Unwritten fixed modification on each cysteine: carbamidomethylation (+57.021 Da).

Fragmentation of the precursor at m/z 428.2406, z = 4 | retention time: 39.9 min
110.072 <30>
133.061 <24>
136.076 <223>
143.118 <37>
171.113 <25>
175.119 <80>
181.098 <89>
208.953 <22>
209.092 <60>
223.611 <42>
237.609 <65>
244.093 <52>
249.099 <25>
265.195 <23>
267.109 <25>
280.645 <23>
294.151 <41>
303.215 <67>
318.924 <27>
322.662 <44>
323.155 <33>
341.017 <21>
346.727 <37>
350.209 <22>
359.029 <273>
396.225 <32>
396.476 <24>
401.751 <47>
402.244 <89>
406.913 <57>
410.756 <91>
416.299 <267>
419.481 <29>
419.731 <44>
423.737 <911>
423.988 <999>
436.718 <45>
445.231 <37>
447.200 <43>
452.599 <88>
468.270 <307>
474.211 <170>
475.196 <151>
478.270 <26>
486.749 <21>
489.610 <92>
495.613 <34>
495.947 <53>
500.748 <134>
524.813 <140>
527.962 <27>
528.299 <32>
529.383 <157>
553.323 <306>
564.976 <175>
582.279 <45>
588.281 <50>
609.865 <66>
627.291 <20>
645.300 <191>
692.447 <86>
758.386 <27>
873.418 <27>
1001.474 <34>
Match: QPEHLGLDQYIIKR, firm, 99%
Modified residues: none | Error: +4.2 ppm | Share of listed intensity explained: 84% | Protein match: Calcium uptake protein 1, mitochondrial (MICU1, Q9BPX6) | Protein positions: 162-175 | Measured neutral mass: 1708.933 Da
Assigned peaks:
110.072 <30> "Imm-H"
133.061 <24> "unassigned"
136.076 <223> "Imm-Y"
143.118 <37> "int LG-CO"
171.113 <25> "int LG"
175.119 <80> "y1"
181.098 <89> "unassigned"
208.953 <22> "unassigned"
209.092 <60> "b2-NH3"
223.611 <42> "unassigned"
237.609 <65> "b4-H2O²⁺"
244.093 <52> "int DQ"
249.099 <25> "int EH-H2O"
265.195 <23> "y4²⁺"
267.109 <25> "int EH"
280.645 <23> "unassigned"
294.151 <41> "b5-H2O²⁺"
303.215 <67> "y2"
318.924 <27> "unassigned"
322.662 <44> "b6-H2O²⁺"
323.155 <33> "b6-NH3²⁺"
341.017 <21> "unassigned"
346.727 <37> "y5²⁺"
350.209 <22> "y8³⁺"
359.029 <273> "unassigned"
396.225 <32> "y13⁴⁺"
396.476 <24> "y13⁴⁺ M+1"
401.751 <47> "unassigned"
402.244 <89> "y6-NH3²⁺"
406.913 <57> "y10³⁺"
410.756 <91> "y6²⁺"
416.299 <267> "y3"
419.481 <29> "unassigned"
419.731 <44> "unassigned"
423.737 <911> "parent-H2O⁴⁺"
423.988 <999> "parent-NH3⁴⁺"
436.718 <45> "b8-H2O²⁺"
445.231 <37> "unassigned"
447.200 <43> "unassigned"
452.599 <88> "y11³⁺"
468.270 <307> "y7²⁺"
474.211 <170> "b4-H2O"
475.196 <151> "b4-NH3"
478.270 <26> "unassigned"
486.749 <21> "unassigned"
489.610 <92> "unassigned"
495.613 <34> "y12³⁺"
495.947 <53> "y12³⁺ M+1"
500.748 <134> "b9-H2O²⁺"
524.813 <140> "y8²⁺"
527.962 <27> "y13³⁺"
528.299 <32> "y13³⁺ M+1"
529.383 <157> "y4"
553.323 <306> "y9²⁺"
564.976 <175> "unassigned"
582.279 <45> "b10-H2O²⁺"
588.281 <50> "b5-NH3"
609.865 <66> "y10²⁺"
627.291 <20> "unassigned"
645.300 <191> "b6-NH3"
692.447 <86> "y5"
758.386 <27> "b7-NH3"
873.418 <27> "b8-NH3"
1001.474 <34> "b9-NH3"

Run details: Species sampled: Homo sapiens. Proteolysis: trypsin. The fragments were produced by HCD.